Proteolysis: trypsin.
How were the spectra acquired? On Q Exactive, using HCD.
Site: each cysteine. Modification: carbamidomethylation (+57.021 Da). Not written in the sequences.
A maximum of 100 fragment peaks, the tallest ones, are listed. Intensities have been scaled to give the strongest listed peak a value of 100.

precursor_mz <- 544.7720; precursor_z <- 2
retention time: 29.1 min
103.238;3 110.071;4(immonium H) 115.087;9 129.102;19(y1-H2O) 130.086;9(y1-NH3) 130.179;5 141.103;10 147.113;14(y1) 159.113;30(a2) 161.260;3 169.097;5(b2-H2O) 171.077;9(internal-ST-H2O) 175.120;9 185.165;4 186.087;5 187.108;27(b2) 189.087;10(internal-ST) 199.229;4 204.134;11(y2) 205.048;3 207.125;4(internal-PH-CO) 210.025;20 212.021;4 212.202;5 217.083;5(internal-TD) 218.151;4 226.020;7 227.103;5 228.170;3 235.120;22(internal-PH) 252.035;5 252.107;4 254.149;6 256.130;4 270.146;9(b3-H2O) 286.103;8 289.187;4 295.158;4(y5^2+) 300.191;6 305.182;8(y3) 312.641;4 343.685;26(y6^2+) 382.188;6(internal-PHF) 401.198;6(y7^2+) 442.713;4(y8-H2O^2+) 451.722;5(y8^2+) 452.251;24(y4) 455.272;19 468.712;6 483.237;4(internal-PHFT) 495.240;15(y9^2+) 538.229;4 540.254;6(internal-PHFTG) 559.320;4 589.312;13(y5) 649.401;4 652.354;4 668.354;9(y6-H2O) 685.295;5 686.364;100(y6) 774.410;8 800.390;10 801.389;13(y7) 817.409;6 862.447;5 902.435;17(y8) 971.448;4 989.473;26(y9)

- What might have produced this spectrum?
  VSTDPHFTGK
Confidence in the match: secure, 99%

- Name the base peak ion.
  mz=686.364; ion=y6; description=the last 6 residues (PHFTGK), charge 1+